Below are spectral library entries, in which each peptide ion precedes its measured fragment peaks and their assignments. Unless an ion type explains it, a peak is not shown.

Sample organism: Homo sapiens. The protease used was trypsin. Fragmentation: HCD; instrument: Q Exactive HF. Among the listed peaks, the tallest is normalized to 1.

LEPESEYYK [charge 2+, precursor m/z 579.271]
m/z 84.0441 abundance 0.05 ion E-H2O immonium
m/z 84.0805 abundance 0.20 ion K-NH3 immonium
m/z 86.0963 abundance 1.00 ion L/I immonium
m/z 102.0548 abundance 0.12 ion E immonium
m/z 129.1020 abundance 0.34 ion y1-H2O
m/z 130.0861 abundance 0.06 ion y1-NH3
m/z 136.0757 abundance 0.46 ion Y immonium
m/z 147.1124 abundance 0.23 ion y1
m/z 199.1074 abundance 0.18 ion int(EP-CO)
m/z 215.1389 abundance 0.59 ion a2
m/z 227.1011 abundance 0.18 ion int(EP)
m/z 243.1345 abundance 0.18 ion b2
m/z 310.1748 abundance 0.09 ion y2
m/z 314.1342 abundance 0.05 ion int(PES)
m/z 380.1459 abundance 0.05 ion int(SEY)
m/z 443.1779 abundance 0.14 ion int(EPES)
m/z 449.2049 abundance 0.03 ion y7-H2O++
m/z 458.2079 abundance 0.40 ion y7++
m/z 473.2379 abundance 0.11 ion y3
m/z 606.2388 abundance 0.11 ion int(PESEY)
m/z 689.3122 abundance 0.28 ion y5
m/z 818.3527 abundance 0.21 ion y6
m/z 915.4084 abundance 0.51 ion y7
Confidence: 99%

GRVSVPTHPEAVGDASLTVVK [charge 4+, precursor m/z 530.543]
m/z 147.1122 abundance 0.23 ion y1
m/z 173.1282 abundance 0.28 ion y3++
m/z 201.1227 abundance 0.20 ion int(SL)
m/z 214.1288 abundance 0.04 ion b2
m/z 215.1388 abundance 0.08 ion y4-NH3++
m/z 227.1023 abundance 0.20 ion int(PE)
m/z 244.0933 abundance 0.07 ion int(GDA)
m/z 246.1812 abundance 0.54 ion y2
m/z 284.1596 abundance 0.07 ion int(SVP)
m/z 298.1399 abundance 0.36 ion int(PEA)
m/z 302.1710 abundance 0.06 ion int(SLT)
m/z 345.2487 abundance 0.17 ion y3
m/z 383.2285 abundance 0.07 ion int(VSVP)
m/z 417.7310 abundance 0.15 ion b8++
m/z 446.2986 abundance 0.57 ion y4
m/z 499.2991 abundance 0.18 ion b5
m/z 522.2618 abundance 0.05 ion b10-NH3++
m/z 559.3820 abundance 0.28 ion y5
m/z 566.2997 abundance 1.00 ion b11++
m/z 569.2554 abundance 0.22 ion int(PEAVGD)
m/z 615.8276 abundance 0.31 ion b12++
m/z 644.3417 abundance 0.28 ion b13++
m/z 646.4146 abundance 0.38 ion y6
m/z 679.3941 abundance 0.06 ion b7-H2O
m/z 697.3984 abundance 0.16 ion b7
m/z 701.8574 abundance 0.76 ion b14++
m/z 717.4536 abundance 0.07 ion y7
m/z 771.8831 abundance 0.07 ion b16-H2O++
m/z 772.3854 abundance 0.07 ion b16-NH3++
m/z 806.4586 abundance 0.20 ion a8
m/z 834.4567 abundance 0.80 ion b8
m/z 879.4424 abundance 0.25 ion b18-NH3++
m/z 889.4984 abundance 0.06 ion y9
m/z 978.5101 abundance 0.09 ion b20-NH3++
Confidence: 99%

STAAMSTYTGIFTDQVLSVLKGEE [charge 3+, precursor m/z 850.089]
m/z 183.1127 abundance 0.04 ion int(LS-H2O)
m/z 187.0709 abundance 0.09 ion int(GE)
m/z 187.1079 abundance 0.05 ion int(SV)
m/z 189.0870 abundance 0.17 ion b2
m/z 201.1234 abundance 0.07 ion int(LS)
m/z 217.0821 abundance 0.12 ion int(TD)
m/z 221.1284 abundance 0.04 ion int(FT-CO)
m/z 231.1139 abundance 0.04 ion int(FT-H2O)
m/z 237.1237 abundance 0.04 ion int(TY-CO)
m/z 242.1133 abundance 0.45 ion b3-H2O
m/z 242.1864 abundance 0.39 ion int(LK)
m/z 244.0928 abundance 0.16 ion int(DQ)
m/z 249.1225 abundance 0.15 ion int(FT)
m/z 259.0925 abundance 0.10 ion y2-H2O
m/z 260.1236 abundance 0.38 ion b3
m/z 265.1190 abundance 0.04 ion int(TY)
m/z 282.1815 abundance 0.19 ion int(VLS-H2O)
m/z 300.1926 abundance 0.25 ion int(VLS)
m/z 303.1655 abundance 0.04 ion a4
m/z 313.1507 abundance 0.13 ion b4-H2O
m/z 315.1671 abundance 0.12 ion int(KGE)
m/z 331.1612 abundance 0.50 ion b4
m/z 334.1257 abundance 0.04 ion y3
m/z 343.1627 abundance 0.16 ion int(DQV)
m/z 345.1400 abundance 0.16 ion int(TDQ)
m/z 364.1514 abundance 0.08 ion int(FTD)
m/z 413.2772 abundance 0.13 ion int(LSVL)
m/z 419.2289 abundance 0.04 ion int(TGIF)
m/z 428.2501 abundance 0.08 ion int(QVLS)
m/z 444.1968 abundance 0.19 ion b5-H2O
m/z 462.2182 abundance 1.00 ion y4
m/z 492.2090 abundance 0.23 ion int(FTDQ)
m/z 557.2887 abundance 0.04 ion y5-H2O
m/z 575.3041 abundance 0.59 ion y5
m/z 632.2735 abundance 0.08 ion b7-H2O
m/z 650.2819 abundance 0.03 ion b7
m/z 674.3743 abundance 0.28 ion y6
m/z 743.3895 abundance 0.08 ion y7-H2O
m/z 761.4044 abundance 0.76 ion y7
m/z 795.3403 abundance 0.07 ion b8-H2O
m/z 856.4772 abundance 0.10 ion y8-H2O
m/z 874.4885 abundance 0.73 ion y8
m/z 896.3922 abundance 0.08 ion b9-H2O
m/z 953.4155 abundance 0.08 ion b10-H2O
m/z 971.4077 abundance 0.09 ion b10
m/z 973.5668 abundance 0.19 ion y9
m/z 1066.4924 abundance 0.13 ion b11-H2O
m/z 1084.5139 abundance 0.10 ion b11
m/z 1213.5688 abundance 0.07 ion b12-H2O
m/z 1216.6473 abundance 0.09 ion y11
m/z 1317.7015 abundance 0.15 ion y12
m/z 1464.7546 abundance 0.12 ion y13
Confidence: 99%

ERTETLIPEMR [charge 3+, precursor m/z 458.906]
m/z 102.0547 abundance 0.04 ion a1
m/z 158.0930 abundance 0.03 ion y1-NH3
m/z 175.1191 abundance 0.25 ion y1
m/z 266.6305 abundance 0.27 ion y4++
m/z 306.1586 abundance 0.34 ion y2
m/z 435.2033 abundance 0.10 ion y3
m/z 462.2490 abundance 0.04 ion b8-NH3++
m/z 515.2325 abundance 0.04 ion y4-NH3
m/z 516.2410 abundance 0.09 ion b4
m/z 532.2551 abundance 1.00 ion y4
m/z 599.2790 abundance 0.10 ion b5-H2O
m/z 617.2883 abundance 0.26 ion b5
m/z 702.3785 abundance 0.37 ion a6
m/z 730.3737 abundance 0.56 ion b6
Confidence: 99%

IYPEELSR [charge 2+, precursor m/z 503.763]
m/z 70.0651 abundance 0.80 ion P immonium
m/z 84.0445 abundance 0.08 ion E-H2O immonium
m/z 86.0964 abundance 0.99 ion L/I immonium
m/z 102.0550 abundance 0.05 ion E immonium
m/z 112.0868 abundance 0.02 ion R-NH3 immonium
m/z 136.0759 abundance 0.93 ion Y immonium
m/z 173.1283 abundance 0.02 ion int(LS-CO)
m/z 175.1190 abundance 0.11 ion y1
m/z 183.1131 abundance 0.02 ion int(LS-H2O)
m/z 199.1079 abundance 0.13 ion int(PE-CO)
m/z 201.1239 abundance 0.05 ion int(LS)
m/z 227.1021 abundance 0.11 ion int(PE)
m/z 245.1243 abundance 0.02 ion y2-NH3
m/z 249.1595 abundance 0.53 ion a2
m/z 262.1512 abundance 0.02 ion y2
m/z 277.1548 abundance 0.05 ion b2
m/z 356.1456 abundance 0.06 ion int(PEE)
m/z 356.6847 abundance 0.04 ion y6-H2O++
m/z 365.6903 abundance 0.57 ion y6++
m/z 375.2317 abundance 0.12 ion y3
m/z 447.2236 abundance 0.02 ion y7++
m/z 469.2314 abundance 0.04 ion int(PEEL)
m/z 615.3104 abundance 0.02 ion y5-H2O
m/z 633.3201 abundance 0.36 ion y5
m/z 712.3617 abundance 0.02 ion y6-H2O
m/z 713.3495 abundance 0.04 ion y6-NH3
m/z 730.3733 abundance 1.00 ion y6
m/z 893.4315 abundance 0.02 ion y7
Confidence: 99%